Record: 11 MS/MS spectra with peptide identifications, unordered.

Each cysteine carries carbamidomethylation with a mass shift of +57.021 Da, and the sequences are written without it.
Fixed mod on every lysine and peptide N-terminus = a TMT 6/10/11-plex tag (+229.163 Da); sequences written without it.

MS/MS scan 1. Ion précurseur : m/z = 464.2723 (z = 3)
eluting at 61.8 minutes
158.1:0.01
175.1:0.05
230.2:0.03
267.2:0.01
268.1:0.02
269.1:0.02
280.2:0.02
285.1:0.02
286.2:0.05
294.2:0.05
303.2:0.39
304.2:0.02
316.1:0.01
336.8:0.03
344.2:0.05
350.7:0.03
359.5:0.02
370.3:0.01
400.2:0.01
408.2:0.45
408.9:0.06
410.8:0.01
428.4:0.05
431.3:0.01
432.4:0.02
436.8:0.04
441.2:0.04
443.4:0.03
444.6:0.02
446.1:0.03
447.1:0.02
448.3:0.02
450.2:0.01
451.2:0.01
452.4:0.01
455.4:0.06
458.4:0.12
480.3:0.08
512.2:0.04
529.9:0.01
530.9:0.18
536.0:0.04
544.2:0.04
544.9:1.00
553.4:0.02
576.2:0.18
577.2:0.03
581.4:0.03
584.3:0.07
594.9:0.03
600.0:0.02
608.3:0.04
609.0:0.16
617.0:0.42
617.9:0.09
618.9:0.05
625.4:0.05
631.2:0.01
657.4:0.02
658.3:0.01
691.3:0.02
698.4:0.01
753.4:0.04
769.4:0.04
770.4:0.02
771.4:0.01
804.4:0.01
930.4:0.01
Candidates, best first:
1. KIDGSEQR - confident
Peak labels:
mz,ion
544.9,b6(2+)
408.2,b3(2+)
303.2,y2
576.2,y5
609.0,b7(2+)
458.4,p-H2O(3+)
480.3,b5(2+)
175.1,y1
286.2,y2-NH3
436.8,b4(2+)
577.2,y5 13C
285.1,y2-H2O
432.4,y3

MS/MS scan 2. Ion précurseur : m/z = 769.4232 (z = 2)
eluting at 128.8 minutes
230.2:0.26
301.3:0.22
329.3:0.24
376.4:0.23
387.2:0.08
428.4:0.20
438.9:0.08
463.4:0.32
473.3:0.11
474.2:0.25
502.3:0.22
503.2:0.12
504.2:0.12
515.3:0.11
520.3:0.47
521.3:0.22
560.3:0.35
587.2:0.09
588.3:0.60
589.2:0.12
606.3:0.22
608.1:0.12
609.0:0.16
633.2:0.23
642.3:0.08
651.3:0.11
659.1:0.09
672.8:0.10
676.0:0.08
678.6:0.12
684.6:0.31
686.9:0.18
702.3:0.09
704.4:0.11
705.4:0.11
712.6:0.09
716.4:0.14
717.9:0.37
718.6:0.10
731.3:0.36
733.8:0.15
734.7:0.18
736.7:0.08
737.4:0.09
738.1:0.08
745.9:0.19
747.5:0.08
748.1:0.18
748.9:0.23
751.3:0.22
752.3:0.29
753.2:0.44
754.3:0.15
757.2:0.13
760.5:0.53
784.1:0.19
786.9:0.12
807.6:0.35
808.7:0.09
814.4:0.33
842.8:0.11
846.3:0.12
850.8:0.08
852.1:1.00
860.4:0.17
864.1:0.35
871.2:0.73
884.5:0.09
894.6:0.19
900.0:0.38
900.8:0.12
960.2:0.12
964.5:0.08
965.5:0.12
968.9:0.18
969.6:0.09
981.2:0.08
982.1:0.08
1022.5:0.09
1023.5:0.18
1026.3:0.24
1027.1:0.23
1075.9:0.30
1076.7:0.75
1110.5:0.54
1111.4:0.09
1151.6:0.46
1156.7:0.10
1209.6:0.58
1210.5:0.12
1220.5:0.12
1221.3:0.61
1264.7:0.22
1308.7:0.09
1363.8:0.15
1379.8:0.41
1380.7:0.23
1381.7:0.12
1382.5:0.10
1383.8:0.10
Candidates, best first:
1. VVSYESAGEIVR - confident
Peak labels:
mz,ion
1209.6,y11
1110.5,y10
760.5,p-H2O(2+)
1151.6,b9
731.3,y7
807.6,b5
329.3,b1
301.3,a1
1264.7,b10
428.4,b2
894.6,b6
1023.5,y9
860.4,y8
1363.8,b11
965.5,b7
1210.5,y11 13C
515.3,b3
1111.4,y10 13C
808.7,b5 13C
1022.5,b8
387.2,y3

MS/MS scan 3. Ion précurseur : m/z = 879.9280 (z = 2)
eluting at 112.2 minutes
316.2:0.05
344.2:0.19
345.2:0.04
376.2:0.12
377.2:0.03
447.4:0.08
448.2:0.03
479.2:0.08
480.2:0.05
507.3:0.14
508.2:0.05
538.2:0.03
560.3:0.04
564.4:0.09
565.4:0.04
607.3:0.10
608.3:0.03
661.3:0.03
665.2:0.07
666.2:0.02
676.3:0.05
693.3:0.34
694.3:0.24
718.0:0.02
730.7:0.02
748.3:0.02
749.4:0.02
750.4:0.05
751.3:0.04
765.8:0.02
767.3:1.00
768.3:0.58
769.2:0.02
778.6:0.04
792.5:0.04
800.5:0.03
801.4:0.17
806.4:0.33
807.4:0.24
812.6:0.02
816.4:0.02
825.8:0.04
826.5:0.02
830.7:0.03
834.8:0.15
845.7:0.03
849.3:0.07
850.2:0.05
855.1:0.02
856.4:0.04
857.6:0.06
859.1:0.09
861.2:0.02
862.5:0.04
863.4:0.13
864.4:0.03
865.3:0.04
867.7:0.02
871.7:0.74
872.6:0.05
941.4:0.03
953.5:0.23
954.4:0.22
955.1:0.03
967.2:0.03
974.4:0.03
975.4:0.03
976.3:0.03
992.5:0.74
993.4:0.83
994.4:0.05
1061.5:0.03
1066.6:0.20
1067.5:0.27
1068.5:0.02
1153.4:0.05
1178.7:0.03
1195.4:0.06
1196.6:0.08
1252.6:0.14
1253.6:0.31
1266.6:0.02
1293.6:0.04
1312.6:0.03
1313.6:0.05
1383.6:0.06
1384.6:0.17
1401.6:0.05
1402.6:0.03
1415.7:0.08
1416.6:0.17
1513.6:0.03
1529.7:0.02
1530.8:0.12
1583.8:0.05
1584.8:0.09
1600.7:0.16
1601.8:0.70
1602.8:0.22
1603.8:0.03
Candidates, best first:
1. NYGELADCCAK - confident
Peak labels:
mz,ion
767.3,y4
992.5,b7
768.3,y4 13C
693.3,b4
806.4,b5
953.5,y6
1066.6,y7
344.2,b1
1252.6,y9
507.3,b2
376.2,y1
607.3,y3
564.4,b3
447.4,y2
1415.7,y10
1383.6,b10
508.2,b2 13C
676.3,b4-NH3
316.2,a1
750.4,y4-NH3
865.3,y5-NH3
565.4,b3 13C
1312.6,b9
974.4,b7-H2O
448.2,y2 13C
377.2,y1 13C
608.3,y3 13C
749.4,y4-H2O

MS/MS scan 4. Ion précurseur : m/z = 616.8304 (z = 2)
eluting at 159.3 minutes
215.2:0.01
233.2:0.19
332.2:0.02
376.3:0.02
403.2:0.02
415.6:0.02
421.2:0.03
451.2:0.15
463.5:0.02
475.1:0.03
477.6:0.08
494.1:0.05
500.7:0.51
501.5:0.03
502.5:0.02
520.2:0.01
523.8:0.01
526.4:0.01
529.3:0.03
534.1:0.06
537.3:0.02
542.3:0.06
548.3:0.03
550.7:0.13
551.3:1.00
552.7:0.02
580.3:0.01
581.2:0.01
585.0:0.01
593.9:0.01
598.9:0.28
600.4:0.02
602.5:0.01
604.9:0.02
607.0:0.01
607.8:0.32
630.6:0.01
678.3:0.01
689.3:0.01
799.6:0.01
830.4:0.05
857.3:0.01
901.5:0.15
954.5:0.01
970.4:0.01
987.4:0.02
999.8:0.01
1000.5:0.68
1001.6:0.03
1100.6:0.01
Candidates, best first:
1. SPDSDVAVTL - confident
Peak labels:
mz,ion
1000.5,b8
607.8,p-H2O(2+)
233.2,y2
901.5,b7
830.4,b6
1001.6,b8 13C
529.3,b3
332.2,y3

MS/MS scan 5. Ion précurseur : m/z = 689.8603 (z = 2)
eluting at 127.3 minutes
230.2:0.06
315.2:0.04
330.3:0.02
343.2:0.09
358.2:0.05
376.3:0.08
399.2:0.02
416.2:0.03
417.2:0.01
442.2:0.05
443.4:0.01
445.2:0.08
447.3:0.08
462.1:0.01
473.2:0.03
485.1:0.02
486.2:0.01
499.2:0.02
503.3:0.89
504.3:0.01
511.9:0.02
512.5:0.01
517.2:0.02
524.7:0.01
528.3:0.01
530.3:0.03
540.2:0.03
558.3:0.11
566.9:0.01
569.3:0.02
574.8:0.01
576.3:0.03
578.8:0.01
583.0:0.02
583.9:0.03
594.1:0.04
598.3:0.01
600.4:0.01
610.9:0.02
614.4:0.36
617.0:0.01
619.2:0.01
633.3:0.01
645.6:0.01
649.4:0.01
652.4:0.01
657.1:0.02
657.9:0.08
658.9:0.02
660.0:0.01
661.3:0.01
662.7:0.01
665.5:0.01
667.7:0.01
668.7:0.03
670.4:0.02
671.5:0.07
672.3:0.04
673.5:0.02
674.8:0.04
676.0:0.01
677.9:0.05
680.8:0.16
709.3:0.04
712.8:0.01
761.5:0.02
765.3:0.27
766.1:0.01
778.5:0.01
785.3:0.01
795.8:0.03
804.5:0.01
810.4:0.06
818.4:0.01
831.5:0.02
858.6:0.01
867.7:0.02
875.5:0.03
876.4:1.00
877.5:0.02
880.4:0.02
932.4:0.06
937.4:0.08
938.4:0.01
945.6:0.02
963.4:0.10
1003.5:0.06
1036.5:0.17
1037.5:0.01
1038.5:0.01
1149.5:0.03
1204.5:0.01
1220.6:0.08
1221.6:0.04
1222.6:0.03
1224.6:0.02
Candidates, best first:
1. IVGDFDSPSGR - confident
Peak labels:
mz,ion
876.4,b6
503.3,y5
614.4,b4
765.3,y7
1036.5,y10
680.8,p-H2O(2+)
963.4,b7
343.2,b1
937.4,y9
442.2,b2
315.2,a1
416.2,y4
485.1,y5-H2O
945.6,b7-H2O
877.5,b6 13C
766.1,y7 13C
1037.5,y10 13C
417.2,y4 13C
443.4,b2 13C
504.3,y5 13C
938.4,y9 13C

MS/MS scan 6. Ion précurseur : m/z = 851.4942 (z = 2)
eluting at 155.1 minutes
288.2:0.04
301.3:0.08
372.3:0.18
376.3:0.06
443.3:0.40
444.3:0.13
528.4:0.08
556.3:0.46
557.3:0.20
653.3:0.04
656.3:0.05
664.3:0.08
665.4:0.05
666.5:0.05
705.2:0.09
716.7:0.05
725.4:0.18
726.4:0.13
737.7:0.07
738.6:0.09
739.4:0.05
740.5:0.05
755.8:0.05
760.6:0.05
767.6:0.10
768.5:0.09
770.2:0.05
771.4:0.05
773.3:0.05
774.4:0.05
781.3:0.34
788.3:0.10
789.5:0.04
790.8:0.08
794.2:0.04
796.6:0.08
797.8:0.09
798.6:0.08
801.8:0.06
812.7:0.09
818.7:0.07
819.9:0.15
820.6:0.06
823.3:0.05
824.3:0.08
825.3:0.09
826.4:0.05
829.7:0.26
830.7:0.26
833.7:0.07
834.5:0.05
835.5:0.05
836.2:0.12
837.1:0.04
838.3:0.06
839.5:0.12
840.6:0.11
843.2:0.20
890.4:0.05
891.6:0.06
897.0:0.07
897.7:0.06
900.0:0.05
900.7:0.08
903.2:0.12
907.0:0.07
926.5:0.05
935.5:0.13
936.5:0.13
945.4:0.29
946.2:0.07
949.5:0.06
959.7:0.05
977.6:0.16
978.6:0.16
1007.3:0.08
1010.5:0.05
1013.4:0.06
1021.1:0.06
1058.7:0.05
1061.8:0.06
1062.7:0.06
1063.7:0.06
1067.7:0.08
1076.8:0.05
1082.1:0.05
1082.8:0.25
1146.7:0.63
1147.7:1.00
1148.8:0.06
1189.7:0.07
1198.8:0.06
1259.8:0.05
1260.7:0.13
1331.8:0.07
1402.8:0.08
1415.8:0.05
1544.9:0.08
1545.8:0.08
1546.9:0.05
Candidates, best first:
1. AAALPNPIPNPEIR - confident
Peak labels:
mz,ion
1146.7,y10
556.3,b4
443.3,b3
557.3,b4 13C
725.4,y6
372.3,b2
977.6,b8
935.5,y8
444.3,b3 13C
767.6,b6
528.4,a4
301.3,b1
1259.8,y11
959.7,b8-H2O
288.2,y2
653.3,b5

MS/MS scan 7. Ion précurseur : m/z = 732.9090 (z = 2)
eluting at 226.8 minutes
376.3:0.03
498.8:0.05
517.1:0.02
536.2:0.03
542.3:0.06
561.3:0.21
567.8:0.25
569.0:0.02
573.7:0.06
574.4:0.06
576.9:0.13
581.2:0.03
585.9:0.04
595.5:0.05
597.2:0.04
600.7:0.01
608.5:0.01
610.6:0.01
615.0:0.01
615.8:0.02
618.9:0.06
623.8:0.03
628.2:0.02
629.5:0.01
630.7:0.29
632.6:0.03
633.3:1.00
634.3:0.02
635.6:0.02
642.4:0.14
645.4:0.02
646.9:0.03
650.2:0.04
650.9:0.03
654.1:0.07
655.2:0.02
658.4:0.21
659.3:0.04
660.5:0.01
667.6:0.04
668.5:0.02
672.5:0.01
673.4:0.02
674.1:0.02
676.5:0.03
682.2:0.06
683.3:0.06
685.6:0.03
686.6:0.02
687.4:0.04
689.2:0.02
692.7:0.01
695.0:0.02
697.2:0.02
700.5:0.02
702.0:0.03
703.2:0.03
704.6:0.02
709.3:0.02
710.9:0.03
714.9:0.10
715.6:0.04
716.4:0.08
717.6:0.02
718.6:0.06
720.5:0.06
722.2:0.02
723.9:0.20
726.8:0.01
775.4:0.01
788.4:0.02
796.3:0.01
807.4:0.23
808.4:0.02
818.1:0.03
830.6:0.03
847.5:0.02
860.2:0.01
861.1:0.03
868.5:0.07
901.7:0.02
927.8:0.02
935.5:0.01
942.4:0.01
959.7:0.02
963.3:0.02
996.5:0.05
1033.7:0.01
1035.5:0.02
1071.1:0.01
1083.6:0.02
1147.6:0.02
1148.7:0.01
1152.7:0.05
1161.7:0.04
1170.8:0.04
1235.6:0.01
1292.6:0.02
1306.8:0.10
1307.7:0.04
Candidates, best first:
1. SIDLPIQSSLY - probable
Peak labels:
mz,ion
807.4,y7
658.4,b4
723.9,p-H2O(2+)
868.5,b6
1152.7,b9-H2O
996.5,b7
597.2,y5
1170.8,b9
659.3,b4 13C
1083.6,b8
808.4,y7 13C

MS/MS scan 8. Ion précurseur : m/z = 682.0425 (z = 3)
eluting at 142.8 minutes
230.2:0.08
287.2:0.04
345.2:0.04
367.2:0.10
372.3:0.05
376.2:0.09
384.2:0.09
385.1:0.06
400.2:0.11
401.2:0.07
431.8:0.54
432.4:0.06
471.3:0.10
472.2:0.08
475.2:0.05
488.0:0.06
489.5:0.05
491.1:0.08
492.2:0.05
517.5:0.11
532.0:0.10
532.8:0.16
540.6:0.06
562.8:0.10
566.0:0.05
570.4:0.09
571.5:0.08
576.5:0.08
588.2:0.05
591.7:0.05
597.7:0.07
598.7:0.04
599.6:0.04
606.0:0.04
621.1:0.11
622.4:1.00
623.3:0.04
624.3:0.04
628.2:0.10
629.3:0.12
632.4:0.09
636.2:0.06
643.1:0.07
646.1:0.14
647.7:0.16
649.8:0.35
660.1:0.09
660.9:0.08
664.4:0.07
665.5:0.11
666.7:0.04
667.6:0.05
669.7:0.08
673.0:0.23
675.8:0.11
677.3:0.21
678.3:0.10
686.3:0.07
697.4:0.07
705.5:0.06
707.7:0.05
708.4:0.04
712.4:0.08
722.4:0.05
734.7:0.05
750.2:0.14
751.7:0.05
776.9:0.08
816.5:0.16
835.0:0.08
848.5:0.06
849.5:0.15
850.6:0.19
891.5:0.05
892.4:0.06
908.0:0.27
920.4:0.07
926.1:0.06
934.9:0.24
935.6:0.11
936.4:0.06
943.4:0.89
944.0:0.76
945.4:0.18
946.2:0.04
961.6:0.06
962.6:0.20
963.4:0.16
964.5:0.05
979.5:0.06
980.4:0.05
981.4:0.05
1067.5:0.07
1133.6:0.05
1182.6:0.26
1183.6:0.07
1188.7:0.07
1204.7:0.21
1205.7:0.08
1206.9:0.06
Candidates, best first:
1. N[+0.9840]FEEVAFDEKK - confident
Peak labels:
mz,ion
431.8,y3(2+)
1182.6,b8
850.6,y10(2+)
849.5,b5
750.2,b4
621.1,b3
562.8,y5(2+)
367.2,y2(2+)
376.2,y1
776.9,y9(2+)
835.0,b10(2+)
712.4,y8(2+)
920.4,b6
1067.5,b7
1183.6,b8 13C
345.2,b1

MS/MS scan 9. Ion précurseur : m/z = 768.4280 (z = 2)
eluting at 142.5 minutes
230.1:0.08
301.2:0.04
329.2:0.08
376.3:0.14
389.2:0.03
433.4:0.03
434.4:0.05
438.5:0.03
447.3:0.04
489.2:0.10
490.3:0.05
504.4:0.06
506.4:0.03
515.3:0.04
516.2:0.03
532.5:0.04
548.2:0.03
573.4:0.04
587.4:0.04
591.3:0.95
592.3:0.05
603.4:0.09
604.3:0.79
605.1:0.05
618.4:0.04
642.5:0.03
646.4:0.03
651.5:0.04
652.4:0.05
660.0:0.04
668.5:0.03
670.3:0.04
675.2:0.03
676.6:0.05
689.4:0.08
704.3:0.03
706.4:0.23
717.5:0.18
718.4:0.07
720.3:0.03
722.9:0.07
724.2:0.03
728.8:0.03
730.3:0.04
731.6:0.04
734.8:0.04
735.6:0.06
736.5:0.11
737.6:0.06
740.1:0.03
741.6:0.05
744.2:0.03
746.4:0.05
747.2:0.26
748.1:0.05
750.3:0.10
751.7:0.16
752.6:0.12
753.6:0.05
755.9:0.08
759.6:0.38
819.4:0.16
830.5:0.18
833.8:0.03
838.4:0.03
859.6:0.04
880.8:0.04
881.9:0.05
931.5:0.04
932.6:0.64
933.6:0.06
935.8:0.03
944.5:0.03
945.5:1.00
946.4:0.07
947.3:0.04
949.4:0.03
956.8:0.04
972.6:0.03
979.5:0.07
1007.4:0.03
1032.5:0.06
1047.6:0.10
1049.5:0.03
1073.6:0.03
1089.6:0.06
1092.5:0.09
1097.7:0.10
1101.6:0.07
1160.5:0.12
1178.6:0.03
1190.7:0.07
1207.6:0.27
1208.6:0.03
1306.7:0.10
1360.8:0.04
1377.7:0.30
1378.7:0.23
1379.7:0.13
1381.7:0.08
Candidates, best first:
1. VCN[+0.9840]LIDSGAK - confident
Peak labels:
mz,ion
945.5,b6
591.3,y4
604.3,b3
932.6,y7
759.6,p-H2O(2+)
1207.6,y9
706.4,y5
830.5,b5
717.5,b4
819.4,y6
376.3,y1
1160.5,b9
1047.6,y8
489.2,b2
689.4,a4 or y5-NH3
329.2,b1
718.4,b4 13C
1190.7,y9-NH3
946.4,b6 13C
1089.6,b8
504.4,y3
933.6,y7 13C
1032.5,b7
592.3,y4 13C
587.4,b3-NH3
573.4,y4-H2O
301.2,a1
447.3,y2
1208.6,y9 13C

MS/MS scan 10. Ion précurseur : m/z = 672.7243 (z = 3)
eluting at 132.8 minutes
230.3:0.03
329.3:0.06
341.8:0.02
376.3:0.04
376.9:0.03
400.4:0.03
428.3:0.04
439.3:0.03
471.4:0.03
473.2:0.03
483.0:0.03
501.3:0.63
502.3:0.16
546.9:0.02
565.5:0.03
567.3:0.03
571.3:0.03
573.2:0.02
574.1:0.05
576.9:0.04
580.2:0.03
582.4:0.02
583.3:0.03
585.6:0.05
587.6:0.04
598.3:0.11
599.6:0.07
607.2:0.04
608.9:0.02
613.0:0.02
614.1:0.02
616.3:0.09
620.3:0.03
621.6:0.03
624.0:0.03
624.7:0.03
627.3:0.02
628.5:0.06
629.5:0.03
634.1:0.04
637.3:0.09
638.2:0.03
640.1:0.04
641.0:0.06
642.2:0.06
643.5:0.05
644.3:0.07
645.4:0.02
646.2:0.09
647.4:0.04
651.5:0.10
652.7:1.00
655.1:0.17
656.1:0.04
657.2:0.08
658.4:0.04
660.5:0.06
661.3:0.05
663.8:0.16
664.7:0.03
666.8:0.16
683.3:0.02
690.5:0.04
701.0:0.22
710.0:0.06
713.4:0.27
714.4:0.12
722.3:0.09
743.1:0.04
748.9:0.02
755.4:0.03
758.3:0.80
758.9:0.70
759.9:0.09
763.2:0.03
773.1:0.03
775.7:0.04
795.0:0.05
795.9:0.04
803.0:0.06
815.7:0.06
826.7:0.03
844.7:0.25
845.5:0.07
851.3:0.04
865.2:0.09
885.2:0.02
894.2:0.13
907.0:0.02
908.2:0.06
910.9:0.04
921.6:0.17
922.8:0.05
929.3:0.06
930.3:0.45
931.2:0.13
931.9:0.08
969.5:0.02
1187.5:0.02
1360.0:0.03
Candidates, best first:
1. VVAVDCGIKN[+0.9840]NVIR - probable
Peak labels:
mz,ion
652.7,y9(2+)
758.3,b10(2+)
501.3,y4
930.3,b7
713.4,b5
844.7,y13(2+)
701.0,b9(2+) or y10-H2O(2+)
921.6,b13(2+)
666.8,p-H2O(3+)
502.3,y4 13C
931.2,b7 13C
714.4,b5 13C
598.3,b4 or y5-H2O
865.2,b12(2+)
616.3,y5
710.0,y10(2+)
329.3,b1
795.0,y12(2+)
428.3,b2
471.4,a3

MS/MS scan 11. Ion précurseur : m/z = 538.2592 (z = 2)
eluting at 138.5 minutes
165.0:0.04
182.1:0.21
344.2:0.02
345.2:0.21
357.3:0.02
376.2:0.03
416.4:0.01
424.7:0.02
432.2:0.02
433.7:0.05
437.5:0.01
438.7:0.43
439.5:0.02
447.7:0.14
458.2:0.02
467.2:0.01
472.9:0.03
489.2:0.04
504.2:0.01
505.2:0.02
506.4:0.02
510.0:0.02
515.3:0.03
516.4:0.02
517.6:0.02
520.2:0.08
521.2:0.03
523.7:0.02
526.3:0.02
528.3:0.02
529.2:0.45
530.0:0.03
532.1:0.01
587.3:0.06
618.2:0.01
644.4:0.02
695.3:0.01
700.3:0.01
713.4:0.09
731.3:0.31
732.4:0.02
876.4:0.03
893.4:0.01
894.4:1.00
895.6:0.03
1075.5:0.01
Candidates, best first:
1. DLEGSYY - confident
Peak labels:
mz,ion
894.4,b6
529.2,p-H2O(2+)
731.3,y6
182.1,y1
345.2,y2 or b1
713.4,b5-H2O or y6-H2O
587.3,b3
489.2,y4
165.0,y1-NH3
895.6,b6 13C
876.4,b6-H2O
644.4,b4
732.4,y6 13C
432.2,y3

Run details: The origin of the sample is Rattus norvegicus. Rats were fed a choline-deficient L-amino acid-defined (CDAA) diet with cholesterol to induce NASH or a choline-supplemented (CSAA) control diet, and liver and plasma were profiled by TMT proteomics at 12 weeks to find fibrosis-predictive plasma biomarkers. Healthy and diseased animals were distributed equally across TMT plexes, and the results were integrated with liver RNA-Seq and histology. Recorded for this sample: strain: Han Wistar (RjHan:WI); time: 12 weeks on diet; diet: CDAA and CSAA animals mixed in one TMT plex. Peptides were generated by digestion with trypsin. Fragmentation was carried out by CID, with Orbitrap Fusion Lumos as the instrument. MS2 resolution: low (0.5 m/z tolerance).